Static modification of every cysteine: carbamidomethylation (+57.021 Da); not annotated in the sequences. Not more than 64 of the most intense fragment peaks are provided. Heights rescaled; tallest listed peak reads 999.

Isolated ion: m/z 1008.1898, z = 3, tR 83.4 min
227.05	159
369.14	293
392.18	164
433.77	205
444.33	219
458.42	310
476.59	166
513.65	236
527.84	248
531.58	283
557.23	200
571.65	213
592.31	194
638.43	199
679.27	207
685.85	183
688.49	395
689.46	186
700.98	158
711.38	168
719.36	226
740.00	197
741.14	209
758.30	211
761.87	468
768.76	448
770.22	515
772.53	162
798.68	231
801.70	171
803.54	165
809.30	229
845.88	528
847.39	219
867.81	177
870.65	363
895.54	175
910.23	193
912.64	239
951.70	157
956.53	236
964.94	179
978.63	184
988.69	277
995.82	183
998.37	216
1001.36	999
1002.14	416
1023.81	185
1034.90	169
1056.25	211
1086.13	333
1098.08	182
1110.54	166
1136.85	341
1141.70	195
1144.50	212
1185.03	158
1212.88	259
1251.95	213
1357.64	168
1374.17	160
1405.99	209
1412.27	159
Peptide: unassigned
Neutral mass: 3021.548 Da

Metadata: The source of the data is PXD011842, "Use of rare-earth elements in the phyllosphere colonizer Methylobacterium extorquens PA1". organism=Methylorubrum extorquens PA1. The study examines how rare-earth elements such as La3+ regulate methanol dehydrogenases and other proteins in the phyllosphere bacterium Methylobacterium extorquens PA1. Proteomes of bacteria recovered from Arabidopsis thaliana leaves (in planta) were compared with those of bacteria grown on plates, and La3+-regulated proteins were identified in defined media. The peptides result from digestion with trypsin. Instrument used: Orbitrap Fusion. Fragmentation used: HCD. Fragment tolerance: 0.5 m/z.